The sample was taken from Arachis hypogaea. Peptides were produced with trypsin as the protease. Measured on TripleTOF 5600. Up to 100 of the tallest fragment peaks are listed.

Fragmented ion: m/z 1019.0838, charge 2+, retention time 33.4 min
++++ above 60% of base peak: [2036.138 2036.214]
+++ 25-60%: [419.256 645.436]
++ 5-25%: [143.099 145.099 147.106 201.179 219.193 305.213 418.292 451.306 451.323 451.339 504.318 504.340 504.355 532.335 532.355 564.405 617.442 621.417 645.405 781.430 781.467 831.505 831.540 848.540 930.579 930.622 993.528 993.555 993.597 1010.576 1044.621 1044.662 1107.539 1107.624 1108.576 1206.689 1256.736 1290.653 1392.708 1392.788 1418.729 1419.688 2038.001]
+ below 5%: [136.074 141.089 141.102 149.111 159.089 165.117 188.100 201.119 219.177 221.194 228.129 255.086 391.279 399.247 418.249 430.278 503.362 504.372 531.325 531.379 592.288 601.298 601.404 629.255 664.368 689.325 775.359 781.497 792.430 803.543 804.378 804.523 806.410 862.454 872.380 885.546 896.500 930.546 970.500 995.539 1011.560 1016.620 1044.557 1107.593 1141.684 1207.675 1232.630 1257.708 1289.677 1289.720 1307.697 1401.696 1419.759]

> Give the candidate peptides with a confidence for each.
[iTRAQ8plex]-NILWVNPDC[Carbamidomethyl]GLK[iTRAQ8plex], probability 0.99

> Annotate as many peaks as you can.
159.089  W immonium
305.213  cleaved tag
419.256  b1
451.323  y1
504.340  a2
532.335  b2
564.405  y2
617.442  a3
621.417  y3
645.436  b3
781.467  y4
831.505  b4
896.500  y5
930.579  b5
993.528  y6
1010.576  precursor-NH3^2
1016.620  a6
1044.621  b6
1107.593  y7
1141.684  b7
1392.708  y9

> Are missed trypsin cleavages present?
Count: 0.

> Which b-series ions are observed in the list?
b1, b2, b3, b4, b5, b6 and b7.